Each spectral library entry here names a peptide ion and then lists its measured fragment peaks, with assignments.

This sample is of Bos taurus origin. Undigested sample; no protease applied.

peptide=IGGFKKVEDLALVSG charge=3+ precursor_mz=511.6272
120.081	41 (imm(F))
129.102	229
136.076	43
143.118	35 (a(2))
145.061	56 (y(2)-H2O)
157.133	39 (internal LA-CO)
163.071	611 (y(2))
171.113	63 (b(2))
185.128	46 (internal LA)
185.164	27
187.107	30 (internal VS)
201.123	39 (internal VE-CO)
228.134	31 (b(3))
229.118	42 (internal VE)
244.129	23 (y(3)-H2O)
300.155	39 (internal DLA)
347.207	47
521.802	21
622.875	22
687.444	32
730.462	57 (b(7))
753.425	37
769.447	22
784.457	33
838.502	26
843.543	21
857.549	43
859.501	92 (b(8))
866.503	37
897.541	46
930.542	50
954.594	83
956.516	78 (b(9)-H2O)
974.529	189 (b(9))
988.546	54
996.611	21
1027.554	26
1045.565	296
1051.654	59
1059.623	88 (a(10))
1069.598	65 (b(10)-H2O)
1073.598	27
1087.613	265 (b(10))
1101.628	64
1113.634	68
1130.654	305 (a(11))
1140.640	135 (b(11)-H2O)
1144.630	27
1158.650	1000 (b(11))
1172.702	62
1186.679	21
1200.695	89
1212.700	77
1226.718	103
1229.724	65
1243.739	423 (a(12))
1253.724	89 (b(12)-H2O)
1257.718	204
1271.734	576 (b(12))
1325.780	49
1342.808	76 (a(13))
1370.804	62 (b(13))
1401.778	24 (y(14)-H2O)
1471.842	37
Match probability: 99%